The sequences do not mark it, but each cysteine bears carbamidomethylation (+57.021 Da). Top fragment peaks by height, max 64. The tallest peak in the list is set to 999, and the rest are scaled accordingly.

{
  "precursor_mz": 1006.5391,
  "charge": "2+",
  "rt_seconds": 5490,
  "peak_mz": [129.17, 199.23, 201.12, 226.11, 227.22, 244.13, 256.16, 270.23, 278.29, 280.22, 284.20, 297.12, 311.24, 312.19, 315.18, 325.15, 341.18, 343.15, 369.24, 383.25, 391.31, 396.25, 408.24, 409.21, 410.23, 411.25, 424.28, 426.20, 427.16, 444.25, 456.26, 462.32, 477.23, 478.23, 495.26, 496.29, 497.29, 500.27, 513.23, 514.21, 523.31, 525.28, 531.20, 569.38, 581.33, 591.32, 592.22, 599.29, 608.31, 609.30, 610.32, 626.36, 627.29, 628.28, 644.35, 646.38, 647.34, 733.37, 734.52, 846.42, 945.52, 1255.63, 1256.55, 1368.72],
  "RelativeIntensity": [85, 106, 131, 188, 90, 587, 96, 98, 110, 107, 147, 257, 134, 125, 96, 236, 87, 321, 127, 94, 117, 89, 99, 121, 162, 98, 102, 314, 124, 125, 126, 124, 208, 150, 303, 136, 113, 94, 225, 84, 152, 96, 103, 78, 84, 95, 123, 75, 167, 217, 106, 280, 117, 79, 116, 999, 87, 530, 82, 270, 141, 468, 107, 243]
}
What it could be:
- ENVTSIIGN[Ammonia-loss]GVVLSPSALMK [favoured, 70%]
- something unlisted [outside chance, 30%]
Observed mass: 2011.064 Da
Peak annotations: 129.17 [y1-H2O], 226.11 [b2-H2O], 244.13 [b2], 315.18 [a3], 325.15 [b3-H2O], 343.15 [b3], 391.31 [y3], 426.20 [b4-H2O], 444.25 [b4 or y4-H2O], 462.32 [y4], 513.23 [b5-H2O], 531.20 [b5], 626.36 [b6-H2O], 644.35 [b6], 646.38 [y6], 647.34 [y6 iso1], 733.37 [y7], 734.52 [y7 iso1], 846.42 [y8], 945.52 [y9], 1255.63 [y13], 1256.55 [y13 iso1], 1368.72 [y14]

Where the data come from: The sample comes from Salmonella phage SPN3US. Experimental condition: material: cells; medium: M9CA medium with glucose. Peptides were produced with trypsin as the protease. The data come from Orbitrap Fusion Lumos. The fragment scans are low resolution (about ±0.5 m/z).